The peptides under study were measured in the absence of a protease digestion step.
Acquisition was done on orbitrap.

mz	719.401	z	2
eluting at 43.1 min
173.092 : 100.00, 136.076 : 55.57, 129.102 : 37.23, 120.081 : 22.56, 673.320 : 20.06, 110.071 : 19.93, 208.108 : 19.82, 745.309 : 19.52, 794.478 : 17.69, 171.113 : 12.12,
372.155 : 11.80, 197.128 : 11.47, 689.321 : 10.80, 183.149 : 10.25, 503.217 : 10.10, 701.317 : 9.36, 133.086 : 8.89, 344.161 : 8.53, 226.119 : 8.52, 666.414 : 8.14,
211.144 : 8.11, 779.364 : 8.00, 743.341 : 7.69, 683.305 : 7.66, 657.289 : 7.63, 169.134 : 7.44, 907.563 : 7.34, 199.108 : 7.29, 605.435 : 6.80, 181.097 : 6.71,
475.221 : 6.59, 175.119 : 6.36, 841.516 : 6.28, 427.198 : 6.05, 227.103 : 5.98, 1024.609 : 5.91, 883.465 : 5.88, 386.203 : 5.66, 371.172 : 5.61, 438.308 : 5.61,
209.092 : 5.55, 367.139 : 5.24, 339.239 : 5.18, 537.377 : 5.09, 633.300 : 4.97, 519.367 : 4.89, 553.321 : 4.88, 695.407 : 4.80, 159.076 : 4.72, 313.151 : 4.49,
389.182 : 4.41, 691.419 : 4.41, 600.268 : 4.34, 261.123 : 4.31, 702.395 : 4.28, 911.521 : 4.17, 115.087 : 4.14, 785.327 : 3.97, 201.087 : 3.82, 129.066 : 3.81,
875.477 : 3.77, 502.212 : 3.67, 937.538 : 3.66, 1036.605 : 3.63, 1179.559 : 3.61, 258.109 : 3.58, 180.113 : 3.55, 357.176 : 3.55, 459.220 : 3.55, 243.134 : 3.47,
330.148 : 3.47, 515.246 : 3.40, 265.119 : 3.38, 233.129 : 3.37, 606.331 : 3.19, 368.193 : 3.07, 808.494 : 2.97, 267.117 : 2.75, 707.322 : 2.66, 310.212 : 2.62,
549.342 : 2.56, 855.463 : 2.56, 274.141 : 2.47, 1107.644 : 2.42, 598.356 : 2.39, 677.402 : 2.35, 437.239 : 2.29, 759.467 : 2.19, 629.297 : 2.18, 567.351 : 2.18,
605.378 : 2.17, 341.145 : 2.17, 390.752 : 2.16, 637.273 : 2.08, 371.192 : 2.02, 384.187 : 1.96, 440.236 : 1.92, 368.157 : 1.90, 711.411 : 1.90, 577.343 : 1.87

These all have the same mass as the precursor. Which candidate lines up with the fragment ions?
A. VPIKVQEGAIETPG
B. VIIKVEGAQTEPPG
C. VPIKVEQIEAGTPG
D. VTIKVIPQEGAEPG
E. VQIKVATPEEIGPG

C fits best.

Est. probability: 99%
Fragment annotation: {"a2": 169.13, "y2": 173.09, "b2": 197.13, "int EAG": 258.11, "y3": 274.14, "b3": 310.21, "y4-H2O": 313.15, "int PIK": 339.24, "int VEQ": 357.18, "int EQI": 371.19, "y5-H2O": 384.19, "b4": 438.31, "b5-H2O": 519.37, "b5": 537.38, "int PIKVE": 567.35, "b6": 666.41, "int PIKVEQ": 695.41, "b7": 794.48, "b8": 907.56, "b9": 1036.61, "b10": 1107.64}